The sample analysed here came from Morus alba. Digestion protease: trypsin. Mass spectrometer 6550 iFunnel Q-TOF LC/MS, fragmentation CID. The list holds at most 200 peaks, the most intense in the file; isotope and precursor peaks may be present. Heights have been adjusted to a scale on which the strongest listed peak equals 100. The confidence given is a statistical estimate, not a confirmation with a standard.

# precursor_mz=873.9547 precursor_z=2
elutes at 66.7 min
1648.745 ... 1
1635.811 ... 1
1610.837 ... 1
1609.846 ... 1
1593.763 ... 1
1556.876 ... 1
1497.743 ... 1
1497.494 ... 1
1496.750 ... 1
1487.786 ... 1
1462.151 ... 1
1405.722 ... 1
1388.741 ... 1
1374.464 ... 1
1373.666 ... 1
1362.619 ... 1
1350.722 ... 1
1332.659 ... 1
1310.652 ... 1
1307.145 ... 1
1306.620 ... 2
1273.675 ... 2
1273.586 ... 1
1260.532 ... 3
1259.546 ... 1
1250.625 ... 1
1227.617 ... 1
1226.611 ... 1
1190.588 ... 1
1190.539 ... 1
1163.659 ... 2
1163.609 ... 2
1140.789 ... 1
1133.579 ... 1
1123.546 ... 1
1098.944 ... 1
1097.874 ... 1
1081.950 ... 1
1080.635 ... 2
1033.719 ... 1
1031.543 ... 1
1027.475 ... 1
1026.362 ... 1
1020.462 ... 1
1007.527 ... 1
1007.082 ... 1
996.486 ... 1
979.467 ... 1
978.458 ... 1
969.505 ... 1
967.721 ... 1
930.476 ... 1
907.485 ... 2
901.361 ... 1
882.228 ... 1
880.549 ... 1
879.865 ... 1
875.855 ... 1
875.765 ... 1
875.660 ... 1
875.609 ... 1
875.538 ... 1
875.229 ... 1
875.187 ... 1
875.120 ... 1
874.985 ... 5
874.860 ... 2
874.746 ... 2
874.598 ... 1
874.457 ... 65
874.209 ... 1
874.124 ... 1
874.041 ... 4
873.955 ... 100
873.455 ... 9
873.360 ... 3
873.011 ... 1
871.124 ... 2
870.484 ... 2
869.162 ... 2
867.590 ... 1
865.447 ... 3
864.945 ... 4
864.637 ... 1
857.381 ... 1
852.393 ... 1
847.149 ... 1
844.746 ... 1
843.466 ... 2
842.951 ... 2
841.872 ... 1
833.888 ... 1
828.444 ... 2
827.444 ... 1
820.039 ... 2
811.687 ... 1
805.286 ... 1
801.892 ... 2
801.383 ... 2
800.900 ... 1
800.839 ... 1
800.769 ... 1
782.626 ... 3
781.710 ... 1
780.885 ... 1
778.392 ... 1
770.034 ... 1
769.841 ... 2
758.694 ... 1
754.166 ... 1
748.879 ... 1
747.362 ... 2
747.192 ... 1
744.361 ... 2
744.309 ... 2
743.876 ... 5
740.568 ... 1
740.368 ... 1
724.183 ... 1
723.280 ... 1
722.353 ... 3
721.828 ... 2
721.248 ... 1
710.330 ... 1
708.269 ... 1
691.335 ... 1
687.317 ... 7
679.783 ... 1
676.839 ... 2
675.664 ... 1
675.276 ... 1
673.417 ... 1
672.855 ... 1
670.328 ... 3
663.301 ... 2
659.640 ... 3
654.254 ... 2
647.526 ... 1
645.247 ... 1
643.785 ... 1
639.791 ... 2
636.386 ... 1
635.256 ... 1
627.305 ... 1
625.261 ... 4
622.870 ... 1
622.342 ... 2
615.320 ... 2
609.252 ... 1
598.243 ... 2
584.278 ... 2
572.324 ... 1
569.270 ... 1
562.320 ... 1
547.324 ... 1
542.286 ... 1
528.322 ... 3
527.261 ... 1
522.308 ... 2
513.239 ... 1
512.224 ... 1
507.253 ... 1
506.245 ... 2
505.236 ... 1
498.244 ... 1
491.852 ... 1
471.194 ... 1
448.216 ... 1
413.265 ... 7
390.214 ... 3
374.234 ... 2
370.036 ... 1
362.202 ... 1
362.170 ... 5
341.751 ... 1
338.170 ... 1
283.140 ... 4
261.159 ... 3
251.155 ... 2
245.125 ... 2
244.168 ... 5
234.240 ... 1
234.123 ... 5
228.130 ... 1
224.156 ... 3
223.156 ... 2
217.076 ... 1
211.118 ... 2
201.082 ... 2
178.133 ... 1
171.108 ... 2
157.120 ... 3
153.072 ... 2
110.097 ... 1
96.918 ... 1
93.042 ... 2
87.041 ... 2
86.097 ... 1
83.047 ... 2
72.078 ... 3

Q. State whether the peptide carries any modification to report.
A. No modifications to list.

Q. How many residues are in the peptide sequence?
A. 15 amino acid residues.

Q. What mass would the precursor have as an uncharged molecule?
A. The m/z less the proton mass (1.00728), all multiplied by 2, is 1745.895 Da.

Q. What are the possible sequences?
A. HIEGFGVHTFTFLNK
Reliability: near certain, 98%

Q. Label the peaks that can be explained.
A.
- imm(V), 72.078
- imm(L/I), 86.097
- a(2), 223.156
- b(2), 251.155
- y(2), 261.159
- y(3), 374.234
- b(5), 584.278
- y(5), 622.342
- b(7)-H2O, 722.353
- b(7), 740.368
- b(13)(2+), 743.876
- y(13)(2+), 748.879
- b(14)(2+), 800.900
- precursor-H2O(2+), 864.945
- precursor-H2O(2+) M+1, 865.447
- y(7), 870.484
- precursor(2+), 873.955
- b(9), 978.458
- b(9) M+1, 979.467
- y(8), 1007.527
- y(10), 1163.609
- b(11), 1226.611
- b(11) M+1, 1227.617
- b(12), 1373.666
- y(13), 1496.750
- y(13) M+1, 1497.743
- y(14), 1609.846
- y(14) M+1, 1610.837

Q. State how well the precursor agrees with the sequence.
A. Calculation gives m/z 873.9517, hence an error of +3.4 ppm.

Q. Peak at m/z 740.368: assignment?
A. At m/z 740.368 the ion is b(7), which denotes the first 7 residues (HIEGFGV), charge 1+.